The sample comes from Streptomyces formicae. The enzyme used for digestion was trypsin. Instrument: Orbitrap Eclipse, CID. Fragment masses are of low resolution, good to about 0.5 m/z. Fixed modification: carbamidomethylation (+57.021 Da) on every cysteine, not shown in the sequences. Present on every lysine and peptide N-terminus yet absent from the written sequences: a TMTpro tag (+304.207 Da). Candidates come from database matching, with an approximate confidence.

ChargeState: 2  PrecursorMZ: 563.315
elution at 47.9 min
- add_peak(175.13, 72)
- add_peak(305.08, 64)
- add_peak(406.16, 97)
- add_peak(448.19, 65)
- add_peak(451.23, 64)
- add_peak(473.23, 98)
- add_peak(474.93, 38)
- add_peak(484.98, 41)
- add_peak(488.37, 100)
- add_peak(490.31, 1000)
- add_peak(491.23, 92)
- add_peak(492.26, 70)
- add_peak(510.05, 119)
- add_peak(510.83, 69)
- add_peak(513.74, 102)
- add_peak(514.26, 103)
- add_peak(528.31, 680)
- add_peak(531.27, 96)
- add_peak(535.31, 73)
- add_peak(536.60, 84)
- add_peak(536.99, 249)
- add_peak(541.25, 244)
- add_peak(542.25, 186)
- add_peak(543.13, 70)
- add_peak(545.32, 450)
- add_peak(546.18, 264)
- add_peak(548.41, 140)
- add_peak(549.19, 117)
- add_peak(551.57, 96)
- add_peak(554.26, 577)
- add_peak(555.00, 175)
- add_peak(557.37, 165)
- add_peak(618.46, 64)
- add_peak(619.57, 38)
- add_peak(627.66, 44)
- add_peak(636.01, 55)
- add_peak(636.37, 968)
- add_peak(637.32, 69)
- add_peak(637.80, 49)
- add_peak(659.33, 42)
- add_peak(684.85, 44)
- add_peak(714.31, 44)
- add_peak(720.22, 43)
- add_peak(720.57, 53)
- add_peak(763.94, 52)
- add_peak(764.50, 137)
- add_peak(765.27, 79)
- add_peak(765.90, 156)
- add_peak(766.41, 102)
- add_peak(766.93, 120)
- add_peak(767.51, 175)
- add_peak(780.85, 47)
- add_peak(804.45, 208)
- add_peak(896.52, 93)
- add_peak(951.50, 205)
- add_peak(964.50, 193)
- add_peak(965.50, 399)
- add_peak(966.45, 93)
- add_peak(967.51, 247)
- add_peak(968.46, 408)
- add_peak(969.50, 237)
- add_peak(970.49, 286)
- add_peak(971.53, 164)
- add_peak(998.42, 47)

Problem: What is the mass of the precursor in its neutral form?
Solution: 1124.615 Da, from (m/z − 1.00728) × 2.

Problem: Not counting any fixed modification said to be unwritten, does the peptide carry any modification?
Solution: No, nothing to report.

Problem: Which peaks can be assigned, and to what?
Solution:
175.13: y1
305.08: y2-NH3
406.16: b1
473.23: y4-NH3
490.31: y4
491.23: y4 13C
554.26: parent-H2O++
618.46: b3-H2O
636.37: b3
637.32: b3 13C
720.57: y6
804.45: b5
951.50: b6

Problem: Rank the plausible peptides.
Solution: TTEPAFR, 98%

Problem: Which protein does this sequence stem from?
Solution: Neopullulanase / Maltodextrin glucosidase (KY5_2221c, A0A291Q692), residues 804 to 810.

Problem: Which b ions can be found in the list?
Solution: b1, b3, b5 and b6.

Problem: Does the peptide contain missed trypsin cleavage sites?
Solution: None were missed.